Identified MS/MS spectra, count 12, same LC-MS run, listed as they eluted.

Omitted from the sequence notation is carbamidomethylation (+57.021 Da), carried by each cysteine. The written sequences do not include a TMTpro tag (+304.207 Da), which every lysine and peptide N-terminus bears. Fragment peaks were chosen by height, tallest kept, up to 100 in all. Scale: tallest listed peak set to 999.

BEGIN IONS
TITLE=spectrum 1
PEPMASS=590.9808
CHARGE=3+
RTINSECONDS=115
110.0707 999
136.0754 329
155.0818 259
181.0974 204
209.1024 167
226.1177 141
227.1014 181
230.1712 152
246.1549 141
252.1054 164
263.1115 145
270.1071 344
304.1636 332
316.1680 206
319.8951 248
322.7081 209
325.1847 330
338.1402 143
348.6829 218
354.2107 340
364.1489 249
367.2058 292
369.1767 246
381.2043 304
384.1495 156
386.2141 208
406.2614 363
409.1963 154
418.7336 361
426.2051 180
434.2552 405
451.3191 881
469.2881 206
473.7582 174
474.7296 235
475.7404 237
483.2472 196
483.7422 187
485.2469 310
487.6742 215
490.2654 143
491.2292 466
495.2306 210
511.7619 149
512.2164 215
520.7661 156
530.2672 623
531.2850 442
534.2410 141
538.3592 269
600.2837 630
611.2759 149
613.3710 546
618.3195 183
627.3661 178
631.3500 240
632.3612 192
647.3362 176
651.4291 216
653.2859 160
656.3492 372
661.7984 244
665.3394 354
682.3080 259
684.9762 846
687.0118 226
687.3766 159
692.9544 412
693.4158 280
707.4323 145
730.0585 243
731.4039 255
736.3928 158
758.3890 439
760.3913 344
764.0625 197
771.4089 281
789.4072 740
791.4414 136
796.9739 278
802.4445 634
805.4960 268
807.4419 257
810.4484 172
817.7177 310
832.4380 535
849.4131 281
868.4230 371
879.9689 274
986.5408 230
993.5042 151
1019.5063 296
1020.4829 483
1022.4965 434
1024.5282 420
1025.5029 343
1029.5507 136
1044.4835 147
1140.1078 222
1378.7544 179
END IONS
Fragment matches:
531.2850	y5
618.3195	y6 +S
731.4039	y7 +L
802.4445	y8 +A
406.2614	b1 +T
632.3612	b3 +PE
832.4380	b5 +EA
485.2469	b6++ +H
520.7661	b7++ +A
656.3492	b10++ +LSA
993.5042	y10-NH3
511.7619	b7-H2O++
647.3362	b10-H2O++
110.0707	H immonium
Top hit: TPEEAHALSAPTSR (99%)
PTMs: only the fixed ones; Order not shown by the fragments: P2-E3, E4-A5, P11-R14

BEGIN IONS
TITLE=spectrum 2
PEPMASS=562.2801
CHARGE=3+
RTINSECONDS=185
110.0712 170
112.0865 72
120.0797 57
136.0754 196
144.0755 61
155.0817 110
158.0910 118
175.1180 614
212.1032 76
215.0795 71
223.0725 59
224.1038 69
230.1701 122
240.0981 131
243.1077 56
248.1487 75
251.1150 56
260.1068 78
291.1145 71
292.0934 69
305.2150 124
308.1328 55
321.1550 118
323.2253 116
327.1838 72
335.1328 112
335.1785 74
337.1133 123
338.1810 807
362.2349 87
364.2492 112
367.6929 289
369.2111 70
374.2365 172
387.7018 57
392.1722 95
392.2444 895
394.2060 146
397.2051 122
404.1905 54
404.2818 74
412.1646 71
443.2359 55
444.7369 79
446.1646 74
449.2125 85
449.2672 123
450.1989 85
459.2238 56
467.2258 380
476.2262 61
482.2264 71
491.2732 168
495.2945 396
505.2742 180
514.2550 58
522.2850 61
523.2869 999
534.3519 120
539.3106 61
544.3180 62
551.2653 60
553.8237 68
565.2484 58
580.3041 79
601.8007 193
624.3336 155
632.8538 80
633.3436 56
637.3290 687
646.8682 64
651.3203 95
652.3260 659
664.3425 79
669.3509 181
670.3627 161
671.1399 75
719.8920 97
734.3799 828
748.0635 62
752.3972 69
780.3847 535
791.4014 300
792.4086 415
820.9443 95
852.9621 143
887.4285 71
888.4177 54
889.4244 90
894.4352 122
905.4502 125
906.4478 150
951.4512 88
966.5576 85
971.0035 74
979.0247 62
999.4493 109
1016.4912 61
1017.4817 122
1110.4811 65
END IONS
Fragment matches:
175.1180	y1 +R
338.1810	y2 +Y
467.2258	y3 +E
580.3041	y4 +L
637.3290	y5 +G
734.3799	y6 +P
367.6929	y6++
791.4014	y7 +G
905.4502	y8 +N
392.2444	b1 +S
523.2869	b2 +M
652.3260	b3 +E
780.3847	b4 +Q
894.4352	b5 +N
951.4512	b6 +G
158.0910	y1-NH3
321.1550	y2-NH3
449.2125	y3-H2O
450.1989	y3-NH3
887.4285	y8-H2O
888.4177	y8-NH3
505.2742	b2-H2O
364.2492	a1
495.2945	a2
624.3336	a3
155.0817	int GP
212.1032	int GPG
243.1077	int QN
397.2051	int PGLE
112.0865	R-NH3 immonium
136.0754	Y immonium
305.2150	intact tag
Top hit: SMEQNGPGLEYR (99%)
PTMs: only the fixed ones; Order not shown by the fragments: none

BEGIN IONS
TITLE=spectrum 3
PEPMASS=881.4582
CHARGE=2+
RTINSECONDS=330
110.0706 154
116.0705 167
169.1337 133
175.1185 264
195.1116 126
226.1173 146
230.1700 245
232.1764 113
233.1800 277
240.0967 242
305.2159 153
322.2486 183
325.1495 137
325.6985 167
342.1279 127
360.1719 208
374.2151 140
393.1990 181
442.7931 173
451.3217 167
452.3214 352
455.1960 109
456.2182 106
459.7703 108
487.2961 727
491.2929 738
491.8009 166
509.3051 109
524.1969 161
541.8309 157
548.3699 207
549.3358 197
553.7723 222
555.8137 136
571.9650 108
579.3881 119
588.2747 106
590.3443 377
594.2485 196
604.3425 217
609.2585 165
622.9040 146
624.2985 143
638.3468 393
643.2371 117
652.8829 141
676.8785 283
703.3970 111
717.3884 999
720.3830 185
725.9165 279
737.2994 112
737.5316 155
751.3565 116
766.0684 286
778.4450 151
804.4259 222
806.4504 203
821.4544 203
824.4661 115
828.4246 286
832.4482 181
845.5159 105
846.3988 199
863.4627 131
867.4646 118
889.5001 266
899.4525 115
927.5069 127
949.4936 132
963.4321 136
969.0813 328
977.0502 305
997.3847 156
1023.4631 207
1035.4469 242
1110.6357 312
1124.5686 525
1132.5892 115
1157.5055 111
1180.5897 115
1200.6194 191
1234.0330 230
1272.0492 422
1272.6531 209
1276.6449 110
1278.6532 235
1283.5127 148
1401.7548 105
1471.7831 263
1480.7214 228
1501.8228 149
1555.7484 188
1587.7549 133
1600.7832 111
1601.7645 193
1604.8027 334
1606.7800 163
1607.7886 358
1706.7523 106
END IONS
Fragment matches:
175.1185	y1 +R
374.2151	y3 +AQ
487.2961	y4 +L
828.4246	y7 +PED
899.4525	y8 +A
1124.5686	y10 +PQ
509.3051	b2 +GF
638.3468	b3 +E
863.4627	b5 +PQ
491.2929	b2-H2O
717.3884	b4-H2O
342.1279	int PED
305.2159	intact tag
Top hit: GFEPQAPEDLAQR (99%)
PTMs: only the fixed ones; Order not shown by the fragments: G1-F2, P4-Q5, P7-D9, A11-Q12

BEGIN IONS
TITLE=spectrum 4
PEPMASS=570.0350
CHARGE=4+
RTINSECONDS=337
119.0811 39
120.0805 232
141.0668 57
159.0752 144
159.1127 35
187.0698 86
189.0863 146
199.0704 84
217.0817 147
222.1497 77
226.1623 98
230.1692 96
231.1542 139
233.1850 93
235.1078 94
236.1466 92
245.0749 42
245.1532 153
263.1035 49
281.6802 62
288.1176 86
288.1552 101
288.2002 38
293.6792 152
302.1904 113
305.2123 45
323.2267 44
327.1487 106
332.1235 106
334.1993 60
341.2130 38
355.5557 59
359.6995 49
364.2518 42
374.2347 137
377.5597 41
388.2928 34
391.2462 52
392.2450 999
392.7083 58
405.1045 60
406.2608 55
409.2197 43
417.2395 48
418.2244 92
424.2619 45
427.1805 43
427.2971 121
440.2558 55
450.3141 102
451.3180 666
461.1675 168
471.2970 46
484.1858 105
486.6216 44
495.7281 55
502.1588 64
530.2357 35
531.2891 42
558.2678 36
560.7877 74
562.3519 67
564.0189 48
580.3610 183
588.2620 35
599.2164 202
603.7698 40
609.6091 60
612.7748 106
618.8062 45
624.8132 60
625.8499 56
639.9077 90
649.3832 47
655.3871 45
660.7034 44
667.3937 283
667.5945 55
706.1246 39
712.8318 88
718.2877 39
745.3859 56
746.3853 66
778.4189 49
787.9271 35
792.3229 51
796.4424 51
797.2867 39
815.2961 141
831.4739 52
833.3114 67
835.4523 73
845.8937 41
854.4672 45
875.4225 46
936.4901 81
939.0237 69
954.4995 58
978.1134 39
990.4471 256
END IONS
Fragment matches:
451.3180	y1 +K
226.1623	y1++
580.3610	y2 +E
667.3937	y3 +S
334.1993	y3++
796.4424	y4 +E
954.4995	y6 +TG
392.2450	b1 +S
746.3853	b4 +PPC
875.4225	b5 +E
990.4471	b6 +D
562.3519	y2-H2O
281.6802	y2-H2O++
649.3832	y3-H2O
778.4189	y4-H2O
835.4523	y5-H2O
418.2244	y5-H2O++
936.4901	y6-H2O
364.2518	a1
288.1176	int TGE
288.1552	int SVT
405.1045	int CED
484.1858	int PPCE
502.1588	int PCED
120.0805	F immonium
305.2123	intact tag
Top hit: SPPCEDFSVTGESEK (99%)
PTMs: only the fixed ones; Order not shown by the fragments: P2-C4, F7-V9, T10-G11

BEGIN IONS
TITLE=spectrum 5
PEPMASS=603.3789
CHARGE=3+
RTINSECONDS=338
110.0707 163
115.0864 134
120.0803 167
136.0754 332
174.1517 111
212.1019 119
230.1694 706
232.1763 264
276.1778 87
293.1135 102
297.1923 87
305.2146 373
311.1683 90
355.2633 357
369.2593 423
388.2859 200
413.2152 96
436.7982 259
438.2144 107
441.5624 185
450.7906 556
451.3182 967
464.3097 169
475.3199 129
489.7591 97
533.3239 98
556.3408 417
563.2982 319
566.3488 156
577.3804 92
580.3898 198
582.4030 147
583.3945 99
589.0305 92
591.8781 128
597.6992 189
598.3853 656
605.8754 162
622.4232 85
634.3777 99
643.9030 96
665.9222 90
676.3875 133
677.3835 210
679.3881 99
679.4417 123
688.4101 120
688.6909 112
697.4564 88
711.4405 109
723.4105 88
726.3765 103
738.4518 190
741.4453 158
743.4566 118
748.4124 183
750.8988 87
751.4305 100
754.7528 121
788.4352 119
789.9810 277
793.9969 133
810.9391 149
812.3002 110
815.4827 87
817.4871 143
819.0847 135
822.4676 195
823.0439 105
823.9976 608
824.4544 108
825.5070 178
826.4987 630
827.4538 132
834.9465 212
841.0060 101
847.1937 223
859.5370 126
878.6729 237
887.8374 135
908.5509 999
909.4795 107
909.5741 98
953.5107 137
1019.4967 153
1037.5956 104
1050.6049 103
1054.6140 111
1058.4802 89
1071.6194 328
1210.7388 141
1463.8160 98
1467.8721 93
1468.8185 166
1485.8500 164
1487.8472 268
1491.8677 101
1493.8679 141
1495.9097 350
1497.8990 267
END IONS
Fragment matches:
451.3182	y1 +K
598.3853	y2 +F
697.4564	y3 +V
908.5509	y5 +PN
1071.6194	y6 +Y
369.2593	b1++ +K
450.7906	b2++ +Y
556.3408	b4++ +PN
1210.7388	b5 +V
605.8754	b5++
679.4417	y3-H2O
597.6992	precursor-NH3+++
311.1683	int PNV
120.0803	F immonium
136.0754	Y immonium
305.2146	intact tag
Top hit: KYPNVFK (95%)
PTMs: only the fixed ones; Order not shown by the fragments: P3-N4

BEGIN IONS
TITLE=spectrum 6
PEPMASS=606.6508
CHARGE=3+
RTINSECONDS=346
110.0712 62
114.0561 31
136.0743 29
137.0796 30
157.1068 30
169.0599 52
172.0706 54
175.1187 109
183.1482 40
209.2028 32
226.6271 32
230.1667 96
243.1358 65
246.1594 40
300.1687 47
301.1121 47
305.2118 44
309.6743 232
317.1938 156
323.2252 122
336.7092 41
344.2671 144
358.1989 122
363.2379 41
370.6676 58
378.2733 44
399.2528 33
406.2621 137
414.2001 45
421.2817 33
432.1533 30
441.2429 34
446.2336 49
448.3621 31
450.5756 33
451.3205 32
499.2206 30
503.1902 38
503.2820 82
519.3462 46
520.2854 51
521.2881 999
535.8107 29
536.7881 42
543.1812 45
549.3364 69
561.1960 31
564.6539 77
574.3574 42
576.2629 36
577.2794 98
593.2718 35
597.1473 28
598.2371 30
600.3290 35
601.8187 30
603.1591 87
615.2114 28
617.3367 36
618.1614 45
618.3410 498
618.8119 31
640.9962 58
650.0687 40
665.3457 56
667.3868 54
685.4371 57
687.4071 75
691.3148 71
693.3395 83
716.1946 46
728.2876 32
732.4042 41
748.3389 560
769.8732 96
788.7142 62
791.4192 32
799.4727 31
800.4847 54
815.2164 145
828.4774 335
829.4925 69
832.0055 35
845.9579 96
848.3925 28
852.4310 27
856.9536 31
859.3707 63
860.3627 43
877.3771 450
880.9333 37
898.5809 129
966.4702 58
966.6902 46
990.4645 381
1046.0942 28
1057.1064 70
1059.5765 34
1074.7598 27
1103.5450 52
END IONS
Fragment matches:
175.1187	y1 +R
246.1594	y2 +A
317.1938	y3 +A
446.2336	y4 +E
577.2794	y5 +M
691.3148	y6 +N
748.3389	y7 +G
877.3771	y8 +E
990.4645	y9 +I
1103.5450	y10 +I
406.2621	b1 +T
521.2881	b2 +D
618.3410	b3 +P
828.4774	b5 +PI
157.1068	y1-H2O
300.1687	y3-NH3
859.3707	y8-H2O
860.3627	y8-NH3
503.2820	b2-H2O
600.3290	b3-H2O
378.2733	a1
800.4847	a5
172.0706	int GN
243.1358	int IE
301.1121	int EGN
414.2001	int IEGN
421.2817	int PPII
432.1533	int EGNM
305.2118	intact tag
Top hit: TDPPIIEGNMEAAR (99%)
PTMs: only the fixed ones; Order not shown by the fragments: none

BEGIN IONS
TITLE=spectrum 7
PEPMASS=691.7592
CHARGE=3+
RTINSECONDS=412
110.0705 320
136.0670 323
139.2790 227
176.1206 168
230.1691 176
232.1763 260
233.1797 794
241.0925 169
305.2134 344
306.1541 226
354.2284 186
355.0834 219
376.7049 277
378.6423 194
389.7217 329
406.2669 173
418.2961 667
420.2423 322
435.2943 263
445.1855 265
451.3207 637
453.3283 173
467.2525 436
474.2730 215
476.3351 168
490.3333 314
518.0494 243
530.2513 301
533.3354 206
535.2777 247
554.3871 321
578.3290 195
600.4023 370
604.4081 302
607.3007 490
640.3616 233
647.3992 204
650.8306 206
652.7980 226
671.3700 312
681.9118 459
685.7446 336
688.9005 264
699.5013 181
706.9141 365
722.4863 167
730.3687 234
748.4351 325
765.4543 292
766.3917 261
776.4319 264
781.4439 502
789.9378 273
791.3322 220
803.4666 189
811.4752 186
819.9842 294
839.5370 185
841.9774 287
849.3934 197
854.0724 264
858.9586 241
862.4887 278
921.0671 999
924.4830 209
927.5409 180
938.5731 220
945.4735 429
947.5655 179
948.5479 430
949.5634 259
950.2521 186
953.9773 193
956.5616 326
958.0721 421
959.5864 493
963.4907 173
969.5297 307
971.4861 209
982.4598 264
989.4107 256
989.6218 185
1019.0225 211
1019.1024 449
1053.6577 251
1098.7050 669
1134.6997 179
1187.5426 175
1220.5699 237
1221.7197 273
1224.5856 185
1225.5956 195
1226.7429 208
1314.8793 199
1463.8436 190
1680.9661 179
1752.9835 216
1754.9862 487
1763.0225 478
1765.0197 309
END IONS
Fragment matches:
451.3207	y1 +K
1098.7050	y4 +TNK
418.2961	b1 +L
578.3290	b2 +C
748.4351	b4 +IG
862.4887	b5 +N
819.9842	y9-NH3++
803.4666	b9-NH3++
685.7446	precursor-H2O+++
305.2134	intact tag
Top hit: LCIGNITNKK (90%)
PTMs: only the fixed ones; Order not shown by the fragments: I3-G4, T7-K9

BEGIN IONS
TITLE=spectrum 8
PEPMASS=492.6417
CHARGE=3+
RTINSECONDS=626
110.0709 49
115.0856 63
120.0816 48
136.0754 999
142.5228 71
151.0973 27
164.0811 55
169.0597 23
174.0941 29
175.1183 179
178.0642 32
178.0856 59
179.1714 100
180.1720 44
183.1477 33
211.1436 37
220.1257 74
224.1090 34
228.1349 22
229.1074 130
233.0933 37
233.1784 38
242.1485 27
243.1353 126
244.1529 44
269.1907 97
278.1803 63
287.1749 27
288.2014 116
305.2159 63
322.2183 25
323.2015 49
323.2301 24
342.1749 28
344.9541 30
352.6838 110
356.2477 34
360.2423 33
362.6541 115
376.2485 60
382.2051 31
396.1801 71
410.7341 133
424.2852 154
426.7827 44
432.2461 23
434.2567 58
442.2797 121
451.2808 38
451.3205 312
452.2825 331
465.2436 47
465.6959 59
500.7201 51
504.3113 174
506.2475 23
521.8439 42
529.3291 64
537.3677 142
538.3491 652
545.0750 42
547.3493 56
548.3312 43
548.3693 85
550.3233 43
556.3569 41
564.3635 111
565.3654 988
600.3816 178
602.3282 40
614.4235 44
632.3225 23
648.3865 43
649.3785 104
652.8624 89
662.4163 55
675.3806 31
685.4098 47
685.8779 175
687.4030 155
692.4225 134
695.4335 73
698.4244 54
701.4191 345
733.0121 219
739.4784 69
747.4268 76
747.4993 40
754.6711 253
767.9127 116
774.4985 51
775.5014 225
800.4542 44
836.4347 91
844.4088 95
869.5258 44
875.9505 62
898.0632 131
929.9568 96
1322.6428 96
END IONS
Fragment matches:
451.3205	y1 +K
538.3491	y2 +S
701.4191	y3 +Y
452.2825	b1 +F
565.3654	b2 +I
662.4163	b3 +P
775.5014	b4 +L
504.3113	y6-NH3++
547.3493	b2-H2O
424.2852	a1
537.3677	a2
183.1477	int IP-CO
211.1436	int IP
120.0816	F immonium
136.0754	Y immonium
305.2159	intact tag
Top hit: FIPLYSK (95%)
PTMs: only the fixed ones; Order not shown by the fragments: none

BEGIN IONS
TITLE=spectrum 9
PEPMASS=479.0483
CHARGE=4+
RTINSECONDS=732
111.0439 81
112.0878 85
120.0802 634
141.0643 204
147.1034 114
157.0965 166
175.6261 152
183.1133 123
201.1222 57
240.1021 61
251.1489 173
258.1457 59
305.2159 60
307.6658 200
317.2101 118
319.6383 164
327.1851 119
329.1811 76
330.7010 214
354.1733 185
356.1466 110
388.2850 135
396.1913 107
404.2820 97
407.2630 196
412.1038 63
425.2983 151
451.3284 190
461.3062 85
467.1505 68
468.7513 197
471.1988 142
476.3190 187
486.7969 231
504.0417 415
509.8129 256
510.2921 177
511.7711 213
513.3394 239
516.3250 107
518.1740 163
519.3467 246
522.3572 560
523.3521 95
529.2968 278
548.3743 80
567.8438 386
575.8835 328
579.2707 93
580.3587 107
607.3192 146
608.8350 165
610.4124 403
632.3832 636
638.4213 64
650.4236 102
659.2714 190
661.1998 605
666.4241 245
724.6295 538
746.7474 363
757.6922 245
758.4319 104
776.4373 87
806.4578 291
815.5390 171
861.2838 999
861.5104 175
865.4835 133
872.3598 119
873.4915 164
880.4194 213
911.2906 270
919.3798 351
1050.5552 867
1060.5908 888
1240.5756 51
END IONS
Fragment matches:
451.3284	y1 +K
522.3572	y2 +A
650.4236	y3 +Q
567.8438	y8++
519.3467	b2 +TL
666.4241	b3 +F
638.4213	a3
120.0802	F immonium
305.2159	intact tag
Top hit: TLFLGVTNLQAK (90%)
PTMs: only the fixed ones; Order not shown by the fragments: T1-L2, G5-L9

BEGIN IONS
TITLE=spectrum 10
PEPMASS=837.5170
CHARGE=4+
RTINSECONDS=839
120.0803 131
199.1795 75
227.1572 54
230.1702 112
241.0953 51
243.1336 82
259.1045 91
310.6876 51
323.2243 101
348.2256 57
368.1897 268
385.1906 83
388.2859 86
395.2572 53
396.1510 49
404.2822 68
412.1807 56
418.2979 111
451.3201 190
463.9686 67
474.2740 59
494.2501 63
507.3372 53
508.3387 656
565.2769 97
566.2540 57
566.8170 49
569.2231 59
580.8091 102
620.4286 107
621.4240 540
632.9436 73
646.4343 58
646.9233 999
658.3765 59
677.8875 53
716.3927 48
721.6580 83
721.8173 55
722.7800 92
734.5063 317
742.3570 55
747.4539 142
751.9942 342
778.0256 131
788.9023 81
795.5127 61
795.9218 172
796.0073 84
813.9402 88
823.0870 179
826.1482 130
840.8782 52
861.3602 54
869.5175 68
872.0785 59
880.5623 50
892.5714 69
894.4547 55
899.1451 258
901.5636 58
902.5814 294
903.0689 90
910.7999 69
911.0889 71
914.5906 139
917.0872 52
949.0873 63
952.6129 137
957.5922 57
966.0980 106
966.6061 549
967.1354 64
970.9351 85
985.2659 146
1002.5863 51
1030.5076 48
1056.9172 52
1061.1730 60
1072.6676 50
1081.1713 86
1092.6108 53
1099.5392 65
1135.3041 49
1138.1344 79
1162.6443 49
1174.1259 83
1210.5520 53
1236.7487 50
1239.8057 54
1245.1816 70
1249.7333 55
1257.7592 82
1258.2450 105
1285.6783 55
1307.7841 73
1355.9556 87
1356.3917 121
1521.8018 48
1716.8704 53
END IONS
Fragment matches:
451.3201	y1 +K
508.3387	y2 +G
621.4240	y3 +L
734.5063	y4 +I
404.2822	b1 +V
747.4539	b4 +TLE
646.9233	b6++ +LK
751.9942	b8++ +PL
795.5127	b9++ +S
902.5814	b11++ +TL
966.6061	b12++ +Q
1257.7592	b19++
957.5922	b12-H2O++
241.0953	int NSG-H2O
259.1045	int NSG
368.1897	int PGVN
796.0073	b9++ 13C
Top hit: VTLELKPLSTLQPGVNSGAVILGK (99%)
PTMs: only the fixed ones; Order not shown by the fragments: T2-E4, L5-K6, P7-L8, T10-L11, P13-A19

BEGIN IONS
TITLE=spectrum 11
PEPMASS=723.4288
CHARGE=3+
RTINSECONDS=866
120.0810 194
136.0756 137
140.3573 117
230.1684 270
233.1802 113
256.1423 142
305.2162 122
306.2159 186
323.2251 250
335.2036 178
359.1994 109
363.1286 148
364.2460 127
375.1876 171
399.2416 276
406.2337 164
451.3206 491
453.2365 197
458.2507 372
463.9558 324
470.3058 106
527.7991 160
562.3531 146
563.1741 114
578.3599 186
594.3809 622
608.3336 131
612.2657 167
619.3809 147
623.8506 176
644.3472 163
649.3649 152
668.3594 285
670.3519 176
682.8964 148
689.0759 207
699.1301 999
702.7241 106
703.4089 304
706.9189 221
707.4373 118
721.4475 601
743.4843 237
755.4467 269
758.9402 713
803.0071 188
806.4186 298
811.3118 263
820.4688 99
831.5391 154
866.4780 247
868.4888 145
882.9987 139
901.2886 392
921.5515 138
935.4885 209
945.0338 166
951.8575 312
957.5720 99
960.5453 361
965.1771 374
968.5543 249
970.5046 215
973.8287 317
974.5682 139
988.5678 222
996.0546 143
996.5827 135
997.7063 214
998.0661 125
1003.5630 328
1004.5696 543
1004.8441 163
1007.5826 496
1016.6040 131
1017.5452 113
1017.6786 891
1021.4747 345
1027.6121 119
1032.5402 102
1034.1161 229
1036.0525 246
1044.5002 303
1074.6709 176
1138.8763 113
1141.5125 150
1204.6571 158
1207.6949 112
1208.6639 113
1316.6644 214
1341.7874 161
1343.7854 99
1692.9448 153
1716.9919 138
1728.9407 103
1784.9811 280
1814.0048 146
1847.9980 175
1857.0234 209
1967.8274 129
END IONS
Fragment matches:
451.3206	y1 +K
1074.6709	y6
594.3809	y7++ +L
1716.9919	y12
668.3594	b3 +FTD
1207.6949	b8
120.0810	F immonium
305.2162	intact tag
Top hit: FTDALELLRPWAK (90%)
PTMs: only the fixed ones; Order not shown by the fragments: T2-D3, A4-E6, R9-A12

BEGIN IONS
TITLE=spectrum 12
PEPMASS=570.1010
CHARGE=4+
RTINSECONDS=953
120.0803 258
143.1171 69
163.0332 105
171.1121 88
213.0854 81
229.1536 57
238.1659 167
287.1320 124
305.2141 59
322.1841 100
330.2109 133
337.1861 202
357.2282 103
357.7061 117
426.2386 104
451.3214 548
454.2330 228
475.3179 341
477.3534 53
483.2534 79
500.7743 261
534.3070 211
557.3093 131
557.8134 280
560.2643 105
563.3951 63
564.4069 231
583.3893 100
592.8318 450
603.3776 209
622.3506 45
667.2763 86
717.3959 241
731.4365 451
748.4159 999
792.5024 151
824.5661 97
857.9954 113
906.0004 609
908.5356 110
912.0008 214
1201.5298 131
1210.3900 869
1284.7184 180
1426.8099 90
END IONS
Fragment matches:
451.3214	y1 +K
564.4069	y2 +L
824.5661	y4 +IF
475.3179	b2 +AV
603.3776	b3 +Q
731.4365	b4 +Q
454.2330	int PDGLA
120.0803	F immonium
305.2141	intact tag
Top hit: AVQQPDGLAVLGIFLK (90%)
PTMs: only the fixed ones; Order not shown by the fragments: A1-V2, P5-G12, I13-F14

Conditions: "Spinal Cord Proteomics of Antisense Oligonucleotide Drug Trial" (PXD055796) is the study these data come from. Biological source: Homo sapiens. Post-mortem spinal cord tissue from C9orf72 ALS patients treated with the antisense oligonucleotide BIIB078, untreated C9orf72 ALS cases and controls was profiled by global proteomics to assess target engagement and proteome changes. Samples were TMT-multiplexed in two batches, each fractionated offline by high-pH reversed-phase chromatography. Conditions of this sample: run type: fraction series; material: spinal cord tissue; extract: high-pH reversed-phase peptide fraction; fraction: 49. Protein digestion was performed with trypsin. The instrument in this experiment was Orbitrap Astral; ions were fragmented by HCD.